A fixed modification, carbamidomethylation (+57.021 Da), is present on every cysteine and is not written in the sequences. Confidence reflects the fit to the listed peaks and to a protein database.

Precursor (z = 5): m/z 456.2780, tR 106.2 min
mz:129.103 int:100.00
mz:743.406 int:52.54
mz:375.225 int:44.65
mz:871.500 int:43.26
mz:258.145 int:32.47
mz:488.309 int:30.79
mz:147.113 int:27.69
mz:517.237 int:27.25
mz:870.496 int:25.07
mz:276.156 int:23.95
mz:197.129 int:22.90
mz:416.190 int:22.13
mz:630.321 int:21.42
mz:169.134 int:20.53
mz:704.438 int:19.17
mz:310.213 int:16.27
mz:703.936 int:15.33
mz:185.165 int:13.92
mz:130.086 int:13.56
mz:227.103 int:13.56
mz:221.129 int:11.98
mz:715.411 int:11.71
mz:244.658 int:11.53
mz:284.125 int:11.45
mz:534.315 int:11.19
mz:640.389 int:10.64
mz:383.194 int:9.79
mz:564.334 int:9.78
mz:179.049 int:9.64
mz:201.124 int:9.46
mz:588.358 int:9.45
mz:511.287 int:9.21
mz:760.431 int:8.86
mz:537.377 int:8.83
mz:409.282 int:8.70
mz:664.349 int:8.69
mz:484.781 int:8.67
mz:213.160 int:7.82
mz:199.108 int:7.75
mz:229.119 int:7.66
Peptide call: GRSDTLIKPVLVKPEGVLVEK
Match confidence: 99%
Other possibilities: none
Modified residues: none
Molecular formula: C103H181N27O30
Calculated mass: 2276.3468 Da
Explained intensity: 93%
Backbone bonds with an ion: 14 of 20
Interpreted peaks: 147.113 (y1), 276.156 (y2), 375.225 (y3), 488.309 (y4), 244.658 (y4 2+), 870.496 (y8), 703.936 (y13 2+), 416.190 (b4), 517.237 (b5), 630.321 (b6), 743.406 (b7), 871.500 (b8), 484.781 (b9 2+), 534.315 (b10 2+), 640.389 (b12 2+), 704.438 (b13 2+), 564.334 (b16 3+), 129.103 (y1-H2O), 130.086 (y1-NH3), 258.145 (y2-H2O), 715.411 (a7), 169.134 (internal-PV-CO), 185.165 (internal-VL-CO), 197.129 (internal-PV), 199.108 (internal-PE-CO), 201.124 (internal-VE-CO), 213.160 (internal-VL), 227.103 (internal-PE), 229.119 (internal-VE), 284.125 (internal-PEG), 310.213 (internal-PVL), 383.194 (internal-PEGV), 409.282 (internal-PVLV), 537.377 (internal-PVLVK)

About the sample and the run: The sample comes from Homo sapiens. Recorded for this sample: material: stimulated saliva; extract: LysC and trypsin digest; method: nano-LC C18 reversed phase, Q Exactive HF, top12 DDA HCD. Enzyme: trypsin. Precursors were fragmented using HCD.